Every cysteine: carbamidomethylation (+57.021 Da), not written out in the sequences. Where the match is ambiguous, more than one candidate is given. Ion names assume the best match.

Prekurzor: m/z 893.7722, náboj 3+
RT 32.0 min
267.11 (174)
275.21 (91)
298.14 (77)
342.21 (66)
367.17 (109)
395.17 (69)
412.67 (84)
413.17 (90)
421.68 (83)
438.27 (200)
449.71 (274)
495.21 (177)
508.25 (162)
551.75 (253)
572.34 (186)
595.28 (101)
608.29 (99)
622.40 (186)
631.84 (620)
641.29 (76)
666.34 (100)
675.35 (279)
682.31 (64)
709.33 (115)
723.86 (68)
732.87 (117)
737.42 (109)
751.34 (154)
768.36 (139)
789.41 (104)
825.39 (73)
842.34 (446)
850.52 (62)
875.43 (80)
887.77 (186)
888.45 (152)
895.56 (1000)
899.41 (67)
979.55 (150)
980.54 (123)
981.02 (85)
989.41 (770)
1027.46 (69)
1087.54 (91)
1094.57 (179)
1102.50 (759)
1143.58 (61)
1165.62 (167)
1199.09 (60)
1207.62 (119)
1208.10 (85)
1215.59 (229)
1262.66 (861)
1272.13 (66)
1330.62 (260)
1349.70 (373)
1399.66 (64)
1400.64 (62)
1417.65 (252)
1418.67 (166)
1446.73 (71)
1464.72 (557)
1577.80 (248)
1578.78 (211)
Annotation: b2 (267.11); y2 (275.21); b5++ (298.14); a3 (367.17); b3 (395.17); b7-H2O++ (412.67); b7-NH3++ (413.17); b7++ (421.68); y3 (438.27); b8++ (495.21); b4 (508.25); b9++ (551.75); b5 (595.28); b10++ (608.29); y5 (622.40); y11++ (631.84); y12-H2O++ (666.34); y12++ (675.35); b6 (682.31); b12++ (709.33); y13-H2O++ (723.86); y13++ (732.87); y6 (737.42); y14++ (789.41); b7 (842.34); p-H2O+++ (887.77); y8 (979.55); b8 (989.41); y9 (1094.57); b9 (1102.50); y10 (1165.62); b10 (1215.59); y11 (1262.66); b11 (1330.62); y12 (1349.70); b12 (1417.65); y13-H2O (1446.73); y13 (1464.72); y14 (1577.80)
Sequence: HEQLSSCFLLDSPADELDAIYKK (prob. 99%)
PTMs: only the fixed ones
Elemental formula: C118H183N29O40S
Theoretical neutral mass: 2678.2898 Da
Mass error: +1.9 ppm
Species: Myxococcus xanthus

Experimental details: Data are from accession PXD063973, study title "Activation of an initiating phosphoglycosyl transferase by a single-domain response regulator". Sample: Myxococcus xanthus DK 1622. Digestion of the proteins employed trypsin. Fragmentation was carried out by HCD, with Orbitrap Exploris 480 as the instrument.